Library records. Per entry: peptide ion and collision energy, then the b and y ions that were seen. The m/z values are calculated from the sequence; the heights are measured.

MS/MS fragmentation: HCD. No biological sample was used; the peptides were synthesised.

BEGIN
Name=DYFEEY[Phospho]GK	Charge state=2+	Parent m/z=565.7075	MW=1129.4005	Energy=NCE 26
m/z          Relative     Annotation
147.113      6            y1
204.134      13           y2
279.098      42           b2
426.166      7            b3
426.662      30           y6++
447.164      13           y3
508.194      5            y7++
555.209      2            b4
576.207      30           y4
705.249      37           y5
852.318      100          y6
END

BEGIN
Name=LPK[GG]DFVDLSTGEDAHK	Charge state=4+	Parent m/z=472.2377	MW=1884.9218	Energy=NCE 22
m/z          Relative     Annotation
147.113      4            y1
211.144      2            b2
253.121      2            y7+++
284.172      1            y2
284.658      1            b4++
319.826      2            y9+++
328.654      4            y6++
355.209      2            y3
358.192      5            b5++
379.177      9            y7++
391.191      6            y11+++
407.727      10           b6++
422.693      34           y8++
440.214      2            y12+++
465.240      10           b7++
470.236      6            y4
479.235      22           y9++
521.782      2            b8++
536.749      100          y10++
559.269      3            y14+++
568.309      4            b4
586.283      18           y11++
591.620      29           y15+++
599.278      3            y5
656.300      20           y6
659.817      3            y12++
715.377      27           b5
757.348      13           y7
814.446      5            b6
844.380      18           y8
929.473      7            b7
END

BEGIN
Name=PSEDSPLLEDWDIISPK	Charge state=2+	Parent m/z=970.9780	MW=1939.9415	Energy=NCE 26
m/z          Relative     Annotation
185.092      14           b2
244.166      57           y2
314.135      29           b3
331.198      86           y3
429.162      71           b4
444.282      14           y4
516.194      100          b5
557.366      29           y5
713.385      14           y12++
726.330      29           b7
839.415      43           b8
858.472      29           y7
968.457      29           b9
973.499      43           y8
1083.484     14           b10
1102.542     57           y9
1215.626     29           y10
1425.762     71           y12
1512.794     14           y13
END

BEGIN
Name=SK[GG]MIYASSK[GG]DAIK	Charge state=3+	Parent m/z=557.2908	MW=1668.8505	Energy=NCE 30
m/z          Relative     Annotation
147.113      40           y1
260.197      11           y2
330.177      16           b2
331.234      13           y3
344.703      2            y5++
369.186      2            b5++
388.219      16           y6++
431.735      30           y7++
446.261      28           y4
448.221      2            b7++
461.218      34           b3
467.254      10           y8++
548.785      16           y9++
574.302      64           b4
605.327      8            y10++
670.319      2            b10++
670.848      9            y11++
688.399      27           y5
737.365      54           b5
775.431      56           y6
808.402      24           b6
862.463      100          y7
895.434      6            b7
933.500      46           y8
1096.563     20           y9
1209.647     2            y10
END

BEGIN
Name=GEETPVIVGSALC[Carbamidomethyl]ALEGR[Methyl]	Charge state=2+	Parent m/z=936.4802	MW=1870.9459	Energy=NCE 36
m/z          Relative     Annotation
187.071      26           b2
189.135      5            y1
246.156      13           y2
316.114      9            b3
375.199      4            y3
417.162      8            b4
488.283      3            y4
514.214      2            b5
559.320      4            y5
613.283      5            b6
719.350      11           y6
726.367      4            b7
832.435      13           y7
903.472      11           y8
990.504      17           y9
1047.525     100          y10
1146.594     76           y11
1259.678     36           y12
1358.746     7            y13
1455.799     34           y14
END

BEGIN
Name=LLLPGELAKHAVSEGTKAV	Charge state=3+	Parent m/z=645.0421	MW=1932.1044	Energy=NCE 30
m/z          Relative     Annotation
189.123      2            y2
227.175      62           b2
317.218      3            y3
340.259      9            b3
475.287      4            y5
499.767      1            y10++
604.330      1            y6
655.875      2            y13++
691.362      7            y7
720.396      1            y14++
748.907      8            y15++
790.430      4            y8
797.433      100          y16++
853.975      21           y17++
861.468      3            y9
910.517      3            y18++
998.527      3            y10
END

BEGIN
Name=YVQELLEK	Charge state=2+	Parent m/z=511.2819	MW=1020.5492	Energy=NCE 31
m/z          Relative     Annotation
147.113      5            y1
263.139      19           b2
276.155      12           y2
389.239      14           y3
502.324      14           y4
631.366      25           y5
759.425      100          y6
858.493      24           y7
END

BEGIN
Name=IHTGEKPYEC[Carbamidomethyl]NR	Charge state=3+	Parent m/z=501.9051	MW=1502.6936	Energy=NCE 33
m/z          Relative     Annotation
175.119      3            y1
251.150      60           b2
289.162      2            y2
352.198      6            b3
419.679      31           y6++
449.193      14           y3
483.727      16           y7++
538.262      3            b5
548.248      2            y8++
576.759      14           y9++
578.235      24           y4
627.283      83           y10++
666.357      2            b6
695.812      8            y11++
741.298      27           y5
838.351      100          y6
966.446      4            y7
1152.510     2            y9
END

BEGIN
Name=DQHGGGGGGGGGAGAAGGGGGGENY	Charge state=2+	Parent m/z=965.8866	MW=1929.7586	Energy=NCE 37
m/z          Relative     Annotation
182.081      45           y1
244.093      86           b2
296.124      81           y2
381.152      100          b3
438.173      54           b4
447.676      12           b12++
483.195      43           b13++
495.195      41           b5
511.705      29           b14++
547.224      27           b15++
552.216      48           b6
596.231      15           y6
609.238      45           b7
611.253      14           b17++
653.253      24           y7
666.259      42           b8
668.275      7            b19++
710.274      16           y8
723.281      44           b9
767.295      24           y9
780.302      39           b10
837.323      44           b11
838.333      23           y10
894.345      77           b12
965.382      75           b13
966.391      14           y12
1022.403     79           b14
1093.441     96           b15
1094.450     24           y14
1164.478     55           b16
1221.499     21           b17
1335.542     9            b19
END

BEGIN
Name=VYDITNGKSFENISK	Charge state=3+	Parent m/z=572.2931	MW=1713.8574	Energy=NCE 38
m/z          Relative     Annotation
147.113      79           y1
234.145      100          y2
263.139      24           b2
347.229      13           y3
378.166      18           b3
461.272      25           y4
505.269      7            y9++
562.291      13           y10++
563.282      7            b10++
590.314      18           y5
612.815      19           y11++
669.357      9            y12++
726.870      16           y13++
737.383      18           y6
808.402      7            y14++
824.415      51           y7
952.510      12           y8
1009.531     21           y9
1123.574     17           y10
1224.622     14           y11
END

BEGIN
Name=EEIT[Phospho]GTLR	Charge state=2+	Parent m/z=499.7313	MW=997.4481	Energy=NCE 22
m/z          Relative     Annotation
175.119      30           y1
259.092      62           b2
288.203      25           y2
370.689      98           y6++
372.177      7            b3
389.251      22           y3
435.210      5            y7++
446.272      79           y4
627.286      100          y5
740.370      46           y6
END